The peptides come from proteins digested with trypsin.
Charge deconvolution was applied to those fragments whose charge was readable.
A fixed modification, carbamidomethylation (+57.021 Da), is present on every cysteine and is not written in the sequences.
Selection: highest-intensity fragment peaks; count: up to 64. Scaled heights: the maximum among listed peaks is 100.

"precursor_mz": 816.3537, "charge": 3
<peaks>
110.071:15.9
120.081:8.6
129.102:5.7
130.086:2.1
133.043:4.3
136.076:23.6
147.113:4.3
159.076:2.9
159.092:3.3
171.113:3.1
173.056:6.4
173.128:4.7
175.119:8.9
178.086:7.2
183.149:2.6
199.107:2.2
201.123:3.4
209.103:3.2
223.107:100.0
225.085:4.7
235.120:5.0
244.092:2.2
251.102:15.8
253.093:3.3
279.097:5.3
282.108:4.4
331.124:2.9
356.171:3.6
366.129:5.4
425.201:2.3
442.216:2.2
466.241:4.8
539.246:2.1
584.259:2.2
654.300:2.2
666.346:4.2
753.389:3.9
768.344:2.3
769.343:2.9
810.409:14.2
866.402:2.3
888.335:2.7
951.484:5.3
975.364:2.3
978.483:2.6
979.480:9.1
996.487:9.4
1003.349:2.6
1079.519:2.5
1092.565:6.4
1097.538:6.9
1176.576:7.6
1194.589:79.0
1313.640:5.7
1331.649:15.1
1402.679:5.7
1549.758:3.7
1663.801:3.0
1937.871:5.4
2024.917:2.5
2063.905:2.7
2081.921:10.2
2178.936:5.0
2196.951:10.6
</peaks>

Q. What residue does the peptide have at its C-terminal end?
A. That is arginine (R).

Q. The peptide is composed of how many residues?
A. 22 amino acid residues.

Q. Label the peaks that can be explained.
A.
- 175.119: y1+
- 466.241: y4+
- 753.389: y7+
- 810.409: y8+
- 996.487: y9+
- 1097.538: y10+
- 1194.589: y11+
- 1331.649: y12+
- 1402.679: y13+
- 1549.758: y14+
- 1663.801: y15+
- 1937.871: y17+
- 2024.917: y18+
- 2081.921: y19+
- 2196.951: y20+
- 251.102: b2+
- 366.129: b3+
- 978.483: y9-H2O+
- 1079.519: y10-H2O+
- 1176.576: y11-H2O+
- 1313.640: y12-H2O+
- 2063.905: y19-H2O+
- 2178.936: y20-H2O+
- 223.107: a2+
- 171.113: int PT-CO
- 173.056: int DG
- 173.128: int SL-CO
- 199.107: int PT
- 201.123: int SL
- 209.103: int AH
- 235.120: int HP
- 279.097: int YD
- 356.171: int FAH
- 110.071: immonium H
- 120.081: immonium F
- 133.043: immonium C(cam)
- 136.076: immonium Y
- 159.092: immonium W

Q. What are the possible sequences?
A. SYDGSCNNFAHPTWGSSLSGFR
Confidence in the match: secure, 99%
Other contenders: -

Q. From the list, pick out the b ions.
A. b2 and b3.

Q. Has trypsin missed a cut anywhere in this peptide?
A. There are none.

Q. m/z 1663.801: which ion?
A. m/z 1663.801 represents y15+, namely the last 15 residues (NFAHPTWGSSLSGFR), charge 1+.